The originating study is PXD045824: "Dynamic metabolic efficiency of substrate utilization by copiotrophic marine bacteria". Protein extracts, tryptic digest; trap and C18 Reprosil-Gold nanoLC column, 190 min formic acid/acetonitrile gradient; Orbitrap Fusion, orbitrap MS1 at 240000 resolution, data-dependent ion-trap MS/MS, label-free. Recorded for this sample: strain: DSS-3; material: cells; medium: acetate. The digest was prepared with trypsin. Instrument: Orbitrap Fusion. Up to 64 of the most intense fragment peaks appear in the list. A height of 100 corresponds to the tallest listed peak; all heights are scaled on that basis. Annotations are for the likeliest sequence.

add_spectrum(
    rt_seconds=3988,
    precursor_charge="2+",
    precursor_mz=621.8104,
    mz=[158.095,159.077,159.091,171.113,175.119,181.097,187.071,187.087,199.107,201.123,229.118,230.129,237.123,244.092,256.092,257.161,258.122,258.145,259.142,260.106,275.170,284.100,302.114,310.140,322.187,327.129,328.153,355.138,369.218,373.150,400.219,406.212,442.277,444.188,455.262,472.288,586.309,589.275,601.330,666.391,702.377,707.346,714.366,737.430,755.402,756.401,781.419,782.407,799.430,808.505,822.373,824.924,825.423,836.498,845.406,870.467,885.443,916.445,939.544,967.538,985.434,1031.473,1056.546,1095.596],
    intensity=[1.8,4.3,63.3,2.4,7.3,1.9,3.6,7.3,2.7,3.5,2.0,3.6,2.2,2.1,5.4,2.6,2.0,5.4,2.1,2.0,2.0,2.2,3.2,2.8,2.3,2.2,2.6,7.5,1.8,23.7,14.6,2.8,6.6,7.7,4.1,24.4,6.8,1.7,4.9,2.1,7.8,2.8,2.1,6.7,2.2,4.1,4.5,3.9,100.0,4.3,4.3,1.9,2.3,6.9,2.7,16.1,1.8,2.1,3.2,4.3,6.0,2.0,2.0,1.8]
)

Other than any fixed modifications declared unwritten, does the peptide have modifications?
None to report.

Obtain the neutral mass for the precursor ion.
1241.606 Da, found by subtracting 1.00728 from the m/z and multiplying the difference by 2.

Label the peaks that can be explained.
y1 +R 175.119; y4 +PVT 472.288; y5 +E 601.330; y6 +T 702.377; y7 +P 799.430; y7(2+) 400.219; y8 +A 870.467; y9 +W 1056.546; b2 +AD 187.071; b3 +W 373.150; b4 +A 444.188; y1-17 158.095; y2-17 259.142; y4-17 455.262; y7-18 781.419; y7-17 782.407; b3-18 355.138; a2 159.077; int. PT-28 171.113; int. PT-18 181.097; int. PT 199.107; int. VT 201.123; int. WA-28 230.129; int. WA 258.122; int. DW 302.114; W immonium 159.091

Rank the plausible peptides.
ADWAPTEPVTR (confident)
Probable second peptide in the scan: RIPEGLAVMQK, charge 2, m/z 621.35; its peaks: y2 275.170; y3 406.212; b6 666.391; b7 737.430; b8 836.498; b9 967.538; b10 1095.596